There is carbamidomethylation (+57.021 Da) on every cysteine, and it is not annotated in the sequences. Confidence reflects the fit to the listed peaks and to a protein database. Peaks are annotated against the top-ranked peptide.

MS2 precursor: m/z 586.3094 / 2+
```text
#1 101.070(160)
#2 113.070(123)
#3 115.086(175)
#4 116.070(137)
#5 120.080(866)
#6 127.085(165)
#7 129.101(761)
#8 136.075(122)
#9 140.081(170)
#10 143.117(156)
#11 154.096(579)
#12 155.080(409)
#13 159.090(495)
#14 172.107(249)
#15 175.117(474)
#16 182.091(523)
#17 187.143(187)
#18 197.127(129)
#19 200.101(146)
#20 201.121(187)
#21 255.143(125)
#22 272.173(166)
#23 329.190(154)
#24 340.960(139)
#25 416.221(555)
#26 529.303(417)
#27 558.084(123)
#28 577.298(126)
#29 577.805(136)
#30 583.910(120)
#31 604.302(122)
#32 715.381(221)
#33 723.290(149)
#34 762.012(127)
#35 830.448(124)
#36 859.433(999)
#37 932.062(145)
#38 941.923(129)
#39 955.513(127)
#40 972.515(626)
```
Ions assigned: a1 101.070 | int(GP-CO) 127.085 | int(GP) 155.080 | imm(W) 159.090 | a2 172.107 | y1 175.117 | b2-H2O 182.091 | b2 200.101 | int(LS) 201.121 | y2-NH3 255.143 | y3 329.190 | y4 416.221 | y5 529.303 | parent-H2O^2+ 577.298 | parent-H2O^2+ isotope 577.805 | y6 715.381 | y8 859.433 | y9 972.515
Top candidate: QAIGSWLSGPR (prob. 99%)
Modifications: none
Chemical formula: C52H82N16O15
Theoretical neutral mass: 1170.6146 Da
Mass error: -8.8 ppm
Explained intensity: 56%
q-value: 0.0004
Protein match: Integral membrane protein (SCO2197, Q9S2N9)
Protein's organism: Streptomyces coelicolor
Observed mass: 1170.604 Da
Residues the ladder does not order: Q1-A2, G4-S5, G9-P10

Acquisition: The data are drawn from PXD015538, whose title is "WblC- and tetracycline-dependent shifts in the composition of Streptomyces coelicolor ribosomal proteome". The origin of the sample is Streptomyces coelicolor A3(2). Experimental condition: strain: A3(2); material: 70S ribosome fraction; genotype: wblC deletion mutant; treatment: tetracycline; dose: 0.25 µg/ml; time: 2 h. Enzymatic digestion was performed using trypsin. Fragmentation by HCD; spectra measured on Q Exactive.